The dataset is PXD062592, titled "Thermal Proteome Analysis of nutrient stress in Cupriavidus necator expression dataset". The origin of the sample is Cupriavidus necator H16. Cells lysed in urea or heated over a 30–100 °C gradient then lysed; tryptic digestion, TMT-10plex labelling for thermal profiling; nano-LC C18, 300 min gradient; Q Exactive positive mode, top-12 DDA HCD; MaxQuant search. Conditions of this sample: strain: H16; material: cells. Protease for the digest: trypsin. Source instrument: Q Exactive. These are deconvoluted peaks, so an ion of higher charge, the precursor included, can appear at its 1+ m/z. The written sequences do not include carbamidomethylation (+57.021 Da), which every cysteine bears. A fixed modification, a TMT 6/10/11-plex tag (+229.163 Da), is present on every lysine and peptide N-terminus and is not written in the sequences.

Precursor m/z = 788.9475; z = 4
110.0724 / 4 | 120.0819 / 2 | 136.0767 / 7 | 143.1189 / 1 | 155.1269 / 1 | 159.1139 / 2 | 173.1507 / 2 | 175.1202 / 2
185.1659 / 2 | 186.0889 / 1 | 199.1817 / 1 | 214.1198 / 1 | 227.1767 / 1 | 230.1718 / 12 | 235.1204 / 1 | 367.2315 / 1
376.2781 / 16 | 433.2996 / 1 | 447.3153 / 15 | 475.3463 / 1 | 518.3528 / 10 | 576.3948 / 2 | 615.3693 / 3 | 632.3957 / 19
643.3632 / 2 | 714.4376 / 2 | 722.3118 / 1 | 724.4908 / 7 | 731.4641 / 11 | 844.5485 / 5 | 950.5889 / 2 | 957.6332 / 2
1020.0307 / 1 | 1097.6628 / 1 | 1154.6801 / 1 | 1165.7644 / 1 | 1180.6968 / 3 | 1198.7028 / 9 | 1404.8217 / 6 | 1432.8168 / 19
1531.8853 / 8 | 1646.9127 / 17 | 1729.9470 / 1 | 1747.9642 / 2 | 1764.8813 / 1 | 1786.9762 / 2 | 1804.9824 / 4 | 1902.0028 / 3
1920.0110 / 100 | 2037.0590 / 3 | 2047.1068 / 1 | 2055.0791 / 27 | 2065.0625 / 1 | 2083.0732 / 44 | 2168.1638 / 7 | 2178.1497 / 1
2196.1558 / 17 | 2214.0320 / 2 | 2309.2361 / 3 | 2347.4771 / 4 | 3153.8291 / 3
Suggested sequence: HKPEFTPHVDTGDYIIIVNAAK
Estimated probability: 0.99
Monoisotopic mass: 3151.7639 Da; Precursor mass error: -0.9 ppm; Backbone bonds with an ion: 19 of 21; Taxon: Cupriavidus necator; Observed mass: 3151.761 Da
Interpreted peaks: y1 376.28, y2 447.32, y3 518.35, y4 632.40, y5 731.46, y6 844.55, y7 957.63, b1 367.23, b2 724.49, b4 950.59, b5 1097.66, b6 1198.70, b8 1432.82, b9 1531.89, b10 1646.91, b11 1747.96, b12 1804.98, b13 1920.01, b14 2083.07, b15 2196.16, b16 2309.24, y4-17 615.37, y5-17 714.44, b6-18 1180.70, b11-18 1729.95, b12-18 1786.98, b13-18 1902.00, b14-18 2065.06, b15-18 2178.15, a8 1404.82, a14 2055.08, a15 2168.16, int. NA 186.09, int. II-28 199.18, int. VN 214.12, int. II 227.18, int. PH 235.12, H immonium 110.07, F immonium 120.08, Y immonium 136.08, tag ion 230.17